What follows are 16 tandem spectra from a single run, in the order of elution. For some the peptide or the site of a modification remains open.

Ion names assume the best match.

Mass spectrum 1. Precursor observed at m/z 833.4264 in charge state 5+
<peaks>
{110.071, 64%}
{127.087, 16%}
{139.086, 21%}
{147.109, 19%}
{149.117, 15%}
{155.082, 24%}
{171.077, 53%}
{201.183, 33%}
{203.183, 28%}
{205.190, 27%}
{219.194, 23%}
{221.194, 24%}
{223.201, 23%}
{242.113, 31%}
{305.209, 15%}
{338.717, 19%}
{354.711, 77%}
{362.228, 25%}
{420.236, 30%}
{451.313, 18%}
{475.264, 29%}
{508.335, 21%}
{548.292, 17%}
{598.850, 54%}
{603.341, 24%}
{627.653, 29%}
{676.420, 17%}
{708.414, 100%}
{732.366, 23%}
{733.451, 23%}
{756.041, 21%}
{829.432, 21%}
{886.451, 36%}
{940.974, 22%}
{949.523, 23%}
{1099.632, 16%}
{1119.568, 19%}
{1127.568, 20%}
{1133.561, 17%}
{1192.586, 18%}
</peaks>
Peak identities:
* 451.31 = y1
* 508.34 = y2
* 676.42 = y4
* 338.72 = y4++
* 733.45 = y5
* 1099.63 = y9
* 598.85 = y10++
* 829.43 = y15++
* 420.24 = b1
* 548.29 = b3
* 1133.56 = y23-H2O++
* 242.11 = int. GAP(+15.99)
* 110.07 = Imm-H
* 305.21 = tag ion
Peptide matches:
- (+304.21)-DGAP(+15.99)GTK(+304.21)GDRGENGSP(+15.99)GAP(+15.99)GAPGHP(+15.99)GPP(+15.99)GPVGPAGK(+304.21): 10%
- (+304.21)-DGAP(+15.99)GTK(+304.21)GDRGENGSP(+15.99)GAP(+15.99)GAP(+15.99)GHPGPP(+15.99)GPVGPAGK(+304.21): 10%
- (+304.21)-DGAP(+15.99)GTK(+304.21)GDRGENGSP(+15.99)GAPGAP(+15.99)GHP(+15.99)GPP(+15.99)GPVGPAGK(+304.21): 5%
- (+304.21)-DGAPGTK(+304.21)GDRGENGSP(+15.99)GAP(+15.99)GAP(+15.99)GHP(+15.99)GPP(+15.99)GPVGPAGK(+304.21): 5%
- something unlisted: 70%

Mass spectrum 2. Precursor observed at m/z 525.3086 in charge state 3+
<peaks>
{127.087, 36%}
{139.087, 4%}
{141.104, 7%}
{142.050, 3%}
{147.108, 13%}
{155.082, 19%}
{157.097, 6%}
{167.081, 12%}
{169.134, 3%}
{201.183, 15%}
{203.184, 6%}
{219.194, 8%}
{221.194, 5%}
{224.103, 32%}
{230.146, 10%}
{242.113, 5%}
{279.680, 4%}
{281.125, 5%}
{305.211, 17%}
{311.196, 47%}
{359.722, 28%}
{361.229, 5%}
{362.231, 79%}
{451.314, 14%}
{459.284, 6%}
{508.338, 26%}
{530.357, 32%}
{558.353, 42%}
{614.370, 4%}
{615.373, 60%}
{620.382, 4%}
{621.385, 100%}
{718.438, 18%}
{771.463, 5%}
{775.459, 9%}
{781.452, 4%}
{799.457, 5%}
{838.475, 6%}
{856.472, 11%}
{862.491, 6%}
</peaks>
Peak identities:
* 451.31 = y1
* 508.34 = y2
* 621.39 = y3
* 311.20 = y3++
* 718.44 = y4
* 359.72 = y4++
* 775.46 = y5
* 862.49 = y6
* 362.23 = b1
* 459.28 = b2
* 558.35 = b3
* 615.37 = b4
* 799.46 = b6
* 856.47 = b7
* 781.45 = b6-H2O
* 838.48 = b7-H2O
* 530.36 = a3
* 771.46 = a6
* 127.09 = int. GP-CO
* 155.08 = int. GP
* 157.10 = int. VG
* 224.10 = int. GPS-H2O
* 242.11 = int. GPS
* 305.21 = tag ion
Peptide matches:
- (+304.21)-GPVGPSGPP(+15.99)GK(+304.21): 90%
Mods: an iTRAQ 8-plex tag on the N-terminus, oxidation on P9 and an iTRAQ 8-plex tag on K11
Monoisotopic mass: 1572.9085 Da
Matched intensity: 85%
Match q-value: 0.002

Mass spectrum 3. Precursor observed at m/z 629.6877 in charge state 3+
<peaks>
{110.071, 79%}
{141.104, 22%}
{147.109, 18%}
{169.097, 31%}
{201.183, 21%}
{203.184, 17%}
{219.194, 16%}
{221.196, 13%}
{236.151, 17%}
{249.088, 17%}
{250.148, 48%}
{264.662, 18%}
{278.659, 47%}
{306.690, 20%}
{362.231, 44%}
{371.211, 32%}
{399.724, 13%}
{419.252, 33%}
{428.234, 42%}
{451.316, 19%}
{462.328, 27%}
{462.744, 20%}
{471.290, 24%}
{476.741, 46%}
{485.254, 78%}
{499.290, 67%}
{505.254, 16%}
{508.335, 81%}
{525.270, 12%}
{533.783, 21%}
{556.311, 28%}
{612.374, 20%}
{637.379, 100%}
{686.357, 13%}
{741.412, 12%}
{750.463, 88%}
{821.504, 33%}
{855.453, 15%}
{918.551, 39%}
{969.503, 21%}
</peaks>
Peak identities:
* 451.32 = y1
* 637.38 = y2
* 750.46 = y3
* 821.50 = y4
* 918.55 = y5
* 362.23 = b1
* 499.29 = b2
* 250.15 = b2++
* 612.37 = b3
* 306.69 = b3++
* 741.41 = b4
* 371.21 = b4++
* 855.45 = b5
* 428.23 = b5++
* 969.50 = b6
* 485.25 = b6++
* 533.78 = b7++
* 476.74 = b6-NH3++
* 525.27 = b7-NH3++
* 169.10 = int. PA
* 110.07 = Imm-H
Peptide matches:
- (+304.21)-GHLENNPALE(+57.02)K(+304.21): 75%
- something unlisted: 25%

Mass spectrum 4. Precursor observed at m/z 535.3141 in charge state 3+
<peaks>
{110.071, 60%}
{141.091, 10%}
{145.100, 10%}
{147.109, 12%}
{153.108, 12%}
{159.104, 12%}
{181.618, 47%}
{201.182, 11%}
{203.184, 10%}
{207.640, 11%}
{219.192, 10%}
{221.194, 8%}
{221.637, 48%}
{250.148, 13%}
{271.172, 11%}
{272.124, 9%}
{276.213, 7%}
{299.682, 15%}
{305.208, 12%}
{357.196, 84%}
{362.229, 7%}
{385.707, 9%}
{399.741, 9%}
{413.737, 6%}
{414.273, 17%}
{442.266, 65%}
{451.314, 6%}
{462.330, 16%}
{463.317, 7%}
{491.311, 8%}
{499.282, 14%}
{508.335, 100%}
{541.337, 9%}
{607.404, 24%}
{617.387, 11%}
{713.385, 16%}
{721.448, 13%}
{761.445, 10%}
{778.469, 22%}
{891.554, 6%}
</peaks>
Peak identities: no ion series assigned
Peptide matches: no reliable match

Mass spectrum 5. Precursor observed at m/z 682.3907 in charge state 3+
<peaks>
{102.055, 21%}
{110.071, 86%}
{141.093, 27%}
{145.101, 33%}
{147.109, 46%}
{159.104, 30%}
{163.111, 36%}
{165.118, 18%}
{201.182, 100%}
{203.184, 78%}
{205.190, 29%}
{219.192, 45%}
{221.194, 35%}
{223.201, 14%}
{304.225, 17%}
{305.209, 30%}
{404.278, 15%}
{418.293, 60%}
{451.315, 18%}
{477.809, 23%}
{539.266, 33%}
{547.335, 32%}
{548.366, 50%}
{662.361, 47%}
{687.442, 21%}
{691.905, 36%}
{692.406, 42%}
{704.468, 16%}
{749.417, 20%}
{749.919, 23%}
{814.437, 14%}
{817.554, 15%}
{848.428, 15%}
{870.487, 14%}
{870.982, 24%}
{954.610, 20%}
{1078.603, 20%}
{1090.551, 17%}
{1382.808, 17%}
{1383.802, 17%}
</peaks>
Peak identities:
* 451.32 = y1
* 548.37 = y2
* 704.47 = y3
* 817.55 = y4
* 954.61 = y5
* 477.81 = y5++
* 1382.81 = y9
* 691.91 = y9++
* 749.42 = y10++
* 418.29 = b1
* 547.34 = b2
* 662.36 = b3
* 848.43 = b5
* 1090.55 = b7
* 687.44 = y3-NH3
* 102.06 = Imm-E
* 110.07 = Imm-H
* 305.21 = tag ion
* 692.41 = y9++ iso1
* 749.92 = y10++ iso1
* 1383.80 = y9 iso1
Peptide matches:
- (+304.21)-LEN(+0.98)GELEHIRPK(+304.21) with an M+1 precursor: 90%
Mods: an iTRAQ 8-plex tag on the N-terminus, deamidation on N3 and an iTRAQ 8-plex tag on K12
Monoisotopic mass: 2043.1574 Da
Matched intensity: 50%

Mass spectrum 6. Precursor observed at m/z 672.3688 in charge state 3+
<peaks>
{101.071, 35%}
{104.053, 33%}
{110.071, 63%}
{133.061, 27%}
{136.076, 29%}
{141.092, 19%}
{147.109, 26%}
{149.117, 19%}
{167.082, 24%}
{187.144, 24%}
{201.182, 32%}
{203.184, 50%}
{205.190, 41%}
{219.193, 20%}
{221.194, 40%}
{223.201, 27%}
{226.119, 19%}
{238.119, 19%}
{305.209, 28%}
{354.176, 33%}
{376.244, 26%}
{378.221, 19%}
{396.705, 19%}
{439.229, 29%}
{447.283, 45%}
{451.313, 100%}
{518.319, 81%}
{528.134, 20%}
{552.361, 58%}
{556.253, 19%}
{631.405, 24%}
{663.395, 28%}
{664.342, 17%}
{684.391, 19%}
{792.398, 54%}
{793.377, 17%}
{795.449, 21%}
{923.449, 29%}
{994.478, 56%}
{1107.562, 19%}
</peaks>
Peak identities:
* 451.31 = y1
* 552.36 = y2
* 795.45 = y4
* 439.23 = b4
* 664.34 = b6
* 792.40 = b7
* 396.71 = b7++
* 923.45 = b8
* 994.48 = b9
* 1107.56 = b10
* 663.40 = y3-NH3
* 187.14 = a2
* 226.12 = int. PQ
* 354.18 = int. PQQ
* 556.25 = int. PQQMA
* 101.07 = Imm-Q
* 104.05 = Imm-M
* 110.07 = Imm-H
Peptide matches:
- TLSHPQQMALLDQTK(+304.21): 99%
Mods: an iTRAQ 8-plex tag on K15
Monoisotopic mass: 2014.0824 Da
Matched intensity: 50%
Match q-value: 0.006

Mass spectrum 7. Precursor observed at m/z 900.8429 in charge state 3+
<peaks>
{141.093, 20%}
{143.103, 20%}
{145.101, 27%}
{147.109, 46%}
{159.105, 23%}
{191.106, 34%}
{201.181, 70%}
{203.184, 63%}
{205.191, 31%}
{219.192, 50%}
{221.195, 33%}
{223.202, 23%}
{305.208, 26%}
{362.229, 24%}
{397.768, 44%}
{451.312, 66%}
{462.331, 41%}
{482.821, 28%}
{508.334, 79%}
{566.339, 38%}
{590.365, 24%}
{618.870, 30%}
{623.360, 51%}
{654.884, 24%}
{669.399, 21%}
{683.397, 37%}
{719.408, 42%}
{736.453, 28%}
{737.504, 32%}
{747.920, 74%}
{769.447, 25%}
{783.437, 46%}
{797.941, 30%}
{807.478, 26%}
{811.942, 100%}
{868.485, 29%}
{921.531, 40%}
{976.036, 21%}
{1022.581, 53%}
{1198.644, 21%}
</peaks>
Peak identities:
* 451.31 = y1
* 623.36 = y2
* 736.45 = y3
* 807.48 = y4
* 921.53 = y5
* 1022.58 = y6
* 737.50 = b1
* 482.82 = b4++
* 590.37 = b6++
* 654.88 = b7++
* 719.41 = b8++
* 783.44 = b9++
Peptide matches:
- (+304.21)-K(+304.21)LGGSQEEQITNAID(+57.02)K(+304.21): 70%
- something unlisted: 30%

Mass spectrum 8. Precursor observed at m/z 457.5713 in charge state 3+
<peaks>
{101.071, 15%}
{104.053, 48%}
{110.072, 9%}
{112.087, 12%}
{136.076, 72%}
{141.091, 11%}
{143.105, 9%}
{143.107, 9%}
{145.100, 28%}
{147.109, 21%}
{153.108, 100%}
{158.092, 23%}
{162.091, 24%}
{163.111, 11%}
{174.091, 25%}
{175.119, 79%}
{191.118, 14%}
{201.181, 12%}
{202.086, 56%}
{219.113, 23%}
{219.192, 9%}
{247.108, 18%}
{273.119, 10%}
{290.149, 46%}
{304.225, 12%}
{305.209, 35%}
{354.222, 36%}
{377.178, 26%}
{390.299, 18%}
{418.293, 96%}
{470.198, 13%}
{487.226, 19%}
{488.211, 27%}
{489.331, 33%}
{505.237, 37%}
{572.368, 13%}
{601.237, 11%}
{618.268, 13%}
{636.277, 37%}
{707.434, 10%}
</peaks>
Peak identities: no ion series assigned
Peptide matches: none found

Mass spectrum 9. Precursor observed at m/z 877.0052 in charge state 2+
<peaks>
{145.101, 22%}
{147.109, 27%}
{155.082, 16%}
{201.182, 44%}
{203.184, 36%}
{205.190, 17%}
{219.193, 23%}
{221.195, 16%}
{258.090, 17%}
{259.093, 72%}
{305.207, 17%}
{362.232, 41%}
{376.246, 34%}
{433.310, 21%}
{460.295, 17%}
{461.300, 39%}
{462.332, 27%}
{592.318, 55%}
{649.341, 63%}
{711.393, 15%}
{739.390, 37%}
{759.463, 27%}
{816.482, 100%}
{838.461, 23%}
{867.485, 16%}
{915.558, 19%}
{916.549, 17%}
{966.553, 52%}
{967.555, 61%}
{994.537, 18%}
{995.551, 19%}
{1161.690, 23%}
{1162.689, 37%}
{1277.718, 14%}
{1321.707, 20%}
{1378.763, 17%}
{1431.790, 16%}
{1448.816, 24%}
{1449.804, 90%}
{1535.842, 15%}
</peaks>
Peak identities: no ion series assigned
Peptide matches: none found

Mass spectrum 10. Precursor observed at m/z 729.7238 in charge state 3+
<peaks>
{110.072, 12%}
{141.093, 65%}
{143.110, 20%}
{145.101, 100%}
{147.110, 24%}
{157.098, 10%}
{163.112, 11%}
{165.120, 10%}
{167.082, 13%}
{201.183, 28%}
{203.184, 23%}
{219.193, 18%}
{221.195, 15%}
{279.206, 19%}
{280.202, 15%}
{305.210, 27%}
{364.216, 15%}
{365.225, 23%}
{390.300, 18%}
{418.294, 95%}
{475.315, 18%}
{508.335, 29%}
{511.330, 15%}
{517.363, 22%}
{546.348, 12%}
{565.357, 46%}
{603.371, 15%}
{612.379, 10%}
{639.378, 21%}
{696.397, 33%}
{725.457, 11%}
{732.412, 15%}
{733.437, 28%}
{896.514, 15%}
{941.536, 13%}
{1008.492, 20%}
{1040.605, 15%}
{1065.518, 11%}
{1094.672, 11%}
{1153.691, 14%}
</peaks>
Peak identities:
* 508.34 = y2
* 639.38 = y3
* 418.29 = b1
* 546.35 = b2
* 732.41 = b3
* 1008.49 = b5
* 1065.52 = b6
* 390.30 = a1
* 305.21 = tag ion
Peptide matches:
- (+304.21)-LQE(+57.02)M(+15.99)EGPSVSIMGK(+304.21): 30%
- (+304.21)-LQEM(+15.99)EGPSVSIM(+57.02)GK(+304.21): 5%
- something unlisted: 65%

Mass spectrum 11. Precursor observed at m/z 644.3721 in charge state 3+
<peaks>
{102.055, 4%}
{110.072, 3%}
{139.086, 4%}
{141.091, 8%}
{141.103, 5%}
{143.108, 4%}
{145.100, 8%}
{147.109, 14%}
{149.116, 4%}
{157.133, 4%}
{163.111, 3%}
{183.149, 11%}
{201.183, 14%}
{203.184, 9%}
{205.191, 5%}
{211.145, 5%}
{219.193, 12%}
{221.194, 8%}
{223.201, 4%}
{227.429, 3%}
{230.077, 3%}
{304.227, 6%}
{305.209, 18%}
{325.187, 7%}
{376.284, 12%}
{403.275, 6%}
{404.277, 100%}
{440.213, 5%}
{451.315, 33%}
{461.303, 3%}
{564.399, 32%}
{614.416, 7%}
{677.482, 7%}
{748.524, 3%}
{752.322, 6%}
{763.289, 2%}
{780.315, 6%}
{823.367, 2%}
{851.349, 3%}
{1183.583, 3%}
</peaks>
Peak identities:
* 451.32 = y1
* 564.40 = y2
* 677.48 = y3
* 748.52 = y4
* 404.28 = b1
* 614.42 = b3
* 1183.58 = b9
* 376.28 = a1
* 183.15 = int. PI-CO
* 211.15 = int. PI
* 230.08 = int. ND
* 325.19 = int. PIN
* 440.21 = int. PIND
* 102.06 = Imm-E
* 305.21 = tag ion
Peptide matches:
- (+304.21)-VPINDGN(-17.03)GEAILK(+304.21): 35%
- (+304.21)-VPIN(-17.03)DGNGEAILK(+304.21): 35%
- something unlisted: 30%

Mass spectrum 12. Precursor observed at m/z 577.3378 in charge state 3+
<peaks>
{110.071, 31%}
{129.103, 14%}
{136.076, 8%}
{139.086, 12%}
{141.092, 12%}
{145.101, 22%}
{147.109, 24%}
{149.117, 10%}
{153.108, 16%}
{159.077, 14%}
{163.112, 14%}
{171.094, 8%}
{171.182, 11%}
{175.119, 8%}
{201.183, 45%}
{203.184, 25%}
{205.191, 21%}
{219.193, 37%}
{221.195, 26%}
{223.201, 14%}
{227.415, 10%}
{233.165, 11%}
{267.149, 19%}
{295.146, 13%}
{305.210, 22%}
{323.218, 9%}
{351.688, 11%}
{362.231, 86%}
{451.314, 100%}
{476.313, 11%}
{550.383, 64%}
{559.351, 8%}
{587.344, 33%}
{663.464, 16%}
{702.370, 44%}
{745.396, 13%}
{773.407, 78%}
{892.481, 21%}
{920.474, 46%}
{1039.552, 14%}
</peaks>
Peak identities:
* 451.31 = y1
* 550.38 = y2
* 663.46 = y3
* 362.23 = b1
* 587.34 = b3
* 702.37 = b4
* 773.41 = b5
* 920.47 = b6
* 559.35 = a3
* 892.48 = a6
* 305.21 = tag ion
Peptide matches:
- (+304.21)-GPQN(+0.98)AFFLVK(+304.21): 99%
Mods: an iTRAQ 8-plex tag on the N-terminus, deamidation on N4 and an iTRAQ 8-plex tag on K10
Monoisotopic mass: 1729.0024 Da
Matched intensity: 52%
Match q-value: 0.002

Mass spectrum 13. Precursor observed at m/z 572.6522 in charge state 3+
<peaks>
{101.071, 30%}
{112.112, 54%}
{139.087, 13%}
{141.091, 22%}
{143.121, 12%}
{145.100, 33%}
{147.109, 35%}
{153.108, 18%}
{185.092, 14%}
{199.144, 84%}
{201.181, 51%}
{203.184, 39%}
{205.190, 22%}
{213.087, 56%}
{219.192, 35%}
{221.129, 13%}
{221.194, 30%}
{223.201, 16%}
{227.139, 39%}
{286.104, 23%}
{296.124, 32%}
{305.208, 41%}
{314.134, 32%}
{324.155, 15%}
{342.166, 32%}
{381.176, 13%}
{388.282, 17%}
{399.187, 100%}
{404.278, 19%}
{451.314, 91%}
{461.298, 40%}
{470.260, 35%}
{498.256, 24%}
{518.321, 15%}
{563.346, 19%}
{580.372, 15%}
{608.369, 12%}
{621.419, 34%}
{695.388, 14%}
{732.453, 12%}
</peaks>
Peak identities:
* 695.39 = y5
* 404.28 = b1
* 518.32 = b2
* 101.07 = Imm-Q
Peptide matches:
- (+304.21)-VNSQSLSPYLFR with an M+1 precursor: 40%
- something unlisted: 60%

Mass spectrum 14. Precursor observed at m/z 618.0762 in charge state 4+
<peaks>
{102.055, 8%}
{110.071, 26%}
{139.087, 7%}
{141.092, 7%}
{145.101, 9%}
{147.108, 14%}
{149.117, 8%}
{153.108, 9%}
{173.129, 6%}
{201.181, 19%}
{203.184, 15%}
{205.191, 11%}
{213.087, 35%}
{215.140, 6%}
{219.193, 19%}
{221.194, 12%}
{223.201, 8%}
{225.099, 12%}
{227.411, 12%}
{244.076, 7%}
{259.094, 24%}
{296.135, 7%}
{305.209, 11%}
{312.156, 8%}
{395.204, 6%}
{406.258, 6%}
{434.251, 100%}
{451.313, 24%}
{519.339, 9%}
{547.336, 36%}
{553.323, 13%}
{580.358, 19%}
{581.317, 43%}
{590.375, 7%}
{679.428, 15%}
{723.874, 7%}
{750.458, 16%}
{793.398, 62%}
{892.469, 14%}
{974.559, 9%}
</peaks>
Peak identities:
* 451.31 = y1
* 580.36 = y2
* 679.43 = y3
* 750.46 = y4
* 974.56 = y6
* 434.25 = b1
* 581.32 = b2
* 793.40 = b4
* 892.47 = b5
* 723.87 = y10-NH3++
* 406.26 = a1
* 553.32 = a2
* 213.09 = int. PD
* 225.10 = int. SH
* 296.14 = int. SHA
* 395.20 = int. VSHA
* 102.06 = Imm-E
* 110.07 = Imm-H
* 305.21 = tag ion
Peptide matches:
- (+304.21)-EFPDVLEC(+57.02)TVSHAVEK(+304.21) with an M+1 precursor: 99%
Mods: an iTRAQ 8-plex tag on the N-terminus, carbamidomethylation on C8 and an iTRAQ 8-plex tag on K16
Monoisotopic mass: 2467.2878 Da
Matched intensity: 63%
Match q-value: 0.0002

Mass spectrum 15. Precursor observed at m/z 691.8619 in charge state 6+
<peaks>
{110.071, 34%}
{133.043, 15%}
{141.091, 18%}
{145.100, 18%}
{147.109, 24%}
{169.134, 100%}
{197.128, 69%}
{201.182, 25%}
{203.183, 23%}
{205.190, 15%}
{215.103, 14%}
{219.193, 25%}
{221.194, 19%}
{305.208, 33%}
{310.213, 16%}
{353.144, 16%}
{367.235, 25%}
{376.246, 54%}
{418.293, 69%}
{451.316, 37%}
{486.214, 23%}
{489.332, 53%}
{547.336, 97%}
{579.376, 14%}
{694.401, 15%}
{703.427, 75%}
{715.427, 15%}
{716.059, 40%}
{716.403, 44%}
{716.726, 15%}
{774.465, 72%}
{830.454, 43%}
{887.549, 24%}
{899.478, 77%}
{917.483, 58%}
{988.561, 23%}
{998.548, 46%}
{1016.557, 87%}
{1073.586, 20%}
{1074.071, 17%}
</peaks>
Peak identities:
* 451.32 = y1
* 579.38 = y2
* 1073.59 = y12++
* 716.06 = y12+++
* 376.25 = b1
* 489.33 = b2
* 703.43 = b4
* 774.47 = b5
* 887.55 = b6
* 1016.56 = y11-NH3++
* 110.07 = Imm-H
* 133.04 = Imm-C(cam)
Peptide matches:
- (+304.21)-AIVDALPPPC(+57.02)ESAC(+57.02)TIPTDVDK(+304.21)WFHHQK(+304.21) with an M+1 precursor: 90%
Mods: an iTRAQ 8-plex tag on the N-terminus, carbamidomethylation on C10, carbamidomethylation on C14, an iTRAQ 8-plex tag on K22 and an iTRAQ 8-plex tag on K28
Monoisotopic mass: 4144.1642 Da
Matched intensity: 35%
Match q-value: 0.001

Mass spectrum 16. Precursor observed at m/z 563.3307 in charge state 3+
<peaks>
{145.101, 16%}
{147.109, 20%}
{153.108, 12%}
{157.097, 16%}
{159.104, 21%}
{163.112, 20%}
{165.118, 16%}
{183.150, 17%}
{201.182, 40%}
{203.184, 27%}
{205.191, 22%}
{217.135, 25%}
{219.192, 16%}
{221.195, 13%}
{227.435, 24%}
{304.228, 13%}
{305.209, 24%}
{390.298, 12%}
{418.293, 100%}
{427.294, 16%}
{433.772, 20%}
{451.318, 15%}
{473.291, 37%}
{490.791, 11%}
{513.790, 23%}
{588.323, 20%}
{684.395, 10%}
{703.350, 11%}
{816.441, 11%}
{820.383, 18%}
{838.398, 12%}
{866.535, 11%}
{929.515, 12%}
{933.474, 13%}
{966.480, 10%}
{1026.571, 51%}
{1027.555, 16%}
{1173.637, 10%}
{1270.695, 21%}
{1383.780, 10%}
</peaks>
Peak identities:
* 451.32 = y1
* 703.35 = y3
* 816.44 = y4
* 929.52 = y5
* 1026.57 = y6
* 513.79 = y6++
* 1173.64 = y7
* 1270.70 = y8
* 418.29 = b1
* 390.30 = a1
* 305.21 = tag ion
Peptide matches:
- (+304.21)-LPFPIIDDK(+304.21) + a sodium ion in place of a proton (+21.982 Da) (site open): 90%

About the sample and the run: Organism: Capra hircus. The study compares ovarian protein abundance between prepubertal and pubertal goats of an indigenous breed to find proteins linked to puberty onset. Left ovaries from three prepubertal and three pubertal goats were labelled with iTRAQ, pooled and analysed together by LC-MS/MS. Experimental condition: strain: Anhui white goat; material: ovary; itraq mix: prepubertal and pubertal ovaries. Protein digestion was performed with trypsin. The instrument in this experiment was Q Exactive HF.